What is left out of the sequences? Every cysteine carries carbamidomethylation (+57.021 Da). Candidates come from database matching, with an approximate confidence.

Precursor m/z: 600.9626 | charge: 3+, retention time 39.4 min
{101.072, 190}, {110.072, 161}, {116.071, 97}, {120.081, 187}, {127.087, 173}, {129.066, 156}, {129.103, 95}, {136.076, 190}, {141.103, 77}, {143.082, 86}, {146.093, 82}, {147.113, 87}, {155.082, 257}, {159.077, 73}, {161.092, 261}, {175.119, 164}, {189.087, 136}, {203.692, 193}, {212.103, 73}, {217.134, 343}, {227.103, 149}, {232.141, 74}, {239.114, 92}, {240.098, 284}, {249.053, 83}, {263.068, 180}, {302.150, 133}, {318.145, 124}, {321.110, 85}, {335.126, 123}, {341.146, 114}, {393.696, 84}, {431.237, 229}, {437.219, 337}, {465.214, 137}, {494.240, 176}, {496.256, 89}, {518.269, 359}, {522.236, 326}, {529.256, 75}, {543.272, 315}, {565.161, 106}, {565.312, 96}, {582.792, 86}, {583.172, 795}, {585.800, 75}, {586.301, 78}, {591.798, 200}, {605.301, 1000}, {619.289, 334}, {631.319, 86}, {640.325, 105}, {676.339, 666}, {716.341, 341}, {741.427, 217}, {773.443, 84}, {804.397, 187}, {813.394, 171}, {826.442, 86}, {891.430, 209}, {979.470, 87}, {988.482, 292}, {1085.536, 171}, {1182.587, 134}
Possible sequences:
1. YGPFGPPPPSQASSGQAR	confident, 99%
Intensity explained: 62%
From protein: Wilms tumor protein (WT1, P19544)
Organism: Homo sapiens
Measured neutral mass: 1799.866 Da
Peak assignments:
175.119 → y1
431.237 → y4
518.269 → y5
605.301 → y6
676.339 → y7
804.397 → y8
891.430 → y9
988.482 → y10
1085.536 → y11
543.272 → y11^2+
1182.587 → y12
591.798 → y12^2+
640.325 → y13^2+
318.145 → b3
465.214 → b4
522.236 → b5
619.289 → b6
716.341 → b7
813.394 → b8
393.696 → y8-18^2+
582.792 → y12-18^2+
631.319 → y13-18^2+
979.470 → b10-18
437.219 → a4
494.240 → a5
127.087 → int. GP-28
155.082 → int. GP
159.077 → int. AS
302.150 → int. GPF
496.256 → int. PFGPP
101.072 → imm. Q
120.081 → imm. F
136.076 → imm. Y

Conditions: The specimen is from Homo sapiens. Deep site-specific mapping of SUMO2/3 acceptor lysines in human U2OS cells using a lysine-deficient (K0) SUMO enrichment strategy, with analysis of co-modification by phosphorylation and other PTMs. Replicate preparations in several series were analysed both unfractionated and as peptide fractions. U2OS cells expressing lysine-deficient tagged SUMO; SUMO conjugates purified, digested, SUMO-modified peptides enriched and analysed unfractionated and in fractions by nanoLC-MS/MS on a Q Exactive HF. Experimental condition: strain: U2OS; material: cells; method: Q Exactive HF. The proteins had been digested by trypsin. How were the ions fragmented? By HCD.